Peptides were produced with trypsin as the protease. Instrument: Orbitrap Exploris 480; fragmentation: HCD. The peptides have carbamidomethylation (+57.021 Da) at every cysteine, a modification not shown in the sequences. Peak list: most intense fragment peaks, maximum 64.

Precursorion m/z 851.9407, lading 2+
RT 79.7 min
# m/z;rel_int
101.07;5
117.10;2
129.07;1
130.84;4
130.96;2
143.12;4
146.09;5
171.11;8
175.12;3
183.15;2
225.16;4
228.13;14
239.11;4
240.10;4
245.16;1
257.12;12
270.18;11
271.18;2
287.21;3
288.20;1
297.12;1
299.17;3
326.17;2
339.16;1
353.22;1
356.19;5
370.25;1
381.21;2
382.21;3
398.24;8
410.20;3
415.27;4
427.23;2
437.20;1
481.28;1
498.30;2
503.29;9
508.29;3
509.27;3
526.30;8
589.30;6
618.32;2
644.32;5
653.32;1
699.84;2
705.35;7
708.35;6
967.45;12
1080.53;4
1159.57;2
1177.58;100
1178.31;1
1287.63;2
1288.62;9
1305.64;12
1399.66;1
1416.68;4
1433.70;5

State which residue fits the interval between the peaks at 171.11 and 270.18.
The step is 99.07; valine (V) has residue mass 99.07 and matches it.

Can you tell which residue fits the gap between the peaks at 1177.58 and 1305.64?
The observed gap, 128.06, agrees with the residue mass of glutamine (Q), 128.06.

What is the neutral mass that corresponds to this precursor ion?
1701.867 Da, the result of (m/z minus 1.00728) times 2.

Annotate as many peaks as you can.
175.12: y1; 288.20: y2; 503.29: y5; 618.32: y6; 705.35: y7; 967.45: y9; 1080.53: y10; 1177.58: y11; 589.30: y11²⁺; 1305.64: y12; 653.32: y12²⁺; 1433.70: y13; 171.11: b2; 270.18: b3; 398.24: b4; 526.30: b5; 1159.57: y11-H2O; 1287.63: y12-H2O; 1288.62: y12-NH3; 644.32: y12-H2O²⁺; 1416.68: y13-NH3; 708.35: y13-H2O²⁺; 381.21: b4-NH3; 508.29: b5-H2O; 509.27: b5-NH3; 143.12: a2; 370.25: a4; 498.30: a5; 228.13: internal VQ; 257.12: internal QQ; 326.17: internal PID; 356.19: internal VQQ; 101.07: immonium Q

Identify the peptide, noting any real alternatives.
GLVQQPIDFSDGSAIR
Conf.: confident, 99%

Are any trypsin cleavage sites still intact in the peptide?
No, none.

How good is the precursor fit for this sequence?
Theoretical m/z = 851.9416, thus error = -1.0 ppm.